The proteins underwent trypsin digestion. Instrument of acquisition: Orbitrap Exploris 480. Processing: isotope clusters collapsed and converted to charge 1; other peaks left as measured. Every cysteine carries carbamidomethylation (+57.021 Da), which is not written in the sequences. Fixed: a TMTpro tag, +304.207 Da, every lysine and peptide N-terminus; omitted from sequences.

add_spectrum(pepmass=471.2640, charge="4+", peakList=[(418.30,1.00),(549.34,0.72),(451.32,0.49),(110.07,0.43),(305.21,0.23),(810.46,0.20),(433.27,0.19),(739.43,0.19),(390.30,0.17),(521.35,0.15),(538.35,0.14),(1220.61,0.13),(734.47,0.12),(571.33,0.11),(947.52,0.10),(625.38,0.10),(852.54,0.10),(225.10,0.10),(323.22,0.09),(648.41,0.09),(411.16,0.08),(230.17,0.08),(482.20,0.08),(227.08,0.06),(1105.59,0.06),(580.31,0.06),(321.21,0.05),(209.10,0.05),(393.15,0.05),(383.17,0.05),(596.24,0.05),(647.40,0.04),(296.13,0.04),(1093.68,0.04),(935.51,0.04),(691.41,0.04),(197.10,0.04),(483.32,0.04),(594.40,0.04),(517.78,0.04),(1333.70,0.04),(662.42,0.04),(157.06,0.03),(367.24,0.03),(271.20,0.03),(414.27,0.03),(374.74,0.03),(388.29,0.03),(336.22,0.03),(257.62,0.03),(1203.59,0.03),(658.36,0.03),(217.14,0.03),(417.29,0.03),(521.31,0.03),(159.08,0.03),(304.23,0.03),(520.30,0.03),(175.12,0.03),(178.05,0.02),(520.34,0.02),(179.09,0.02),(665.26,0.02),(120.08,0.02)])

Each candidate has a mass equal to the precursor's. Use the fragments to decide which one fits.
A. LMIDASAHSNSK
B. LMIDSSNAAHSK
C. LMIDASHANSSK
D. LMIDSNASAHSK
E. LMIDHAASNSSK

LMIDASHANSSK, candidate C.

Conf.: confident
Fragment matches:
immonium H: 110.07
int. AS: 159.08
int. SH-CO: 197.10
int. HA: 209.10
int. SH: 225.10
int. ASH: 296.13
cleaved tag: 305.21
a1+: 390.30
int. DASH: 411.16
b1+: 418.30
y1+: 451.32
y7++: 517.78
y2-H2O+: 520.34
a2+: 521.35
y2+: 538.35
b2+: 549.34
y3+: 625.38
b3+: 662.42
y4+: 739.43
y5+: 810.46
b6+: 935.51
y6+: 947.52
y8+: 1105.59
y9-NH3+: 1203.59
y9+: 1220.61
y10+: 1333.70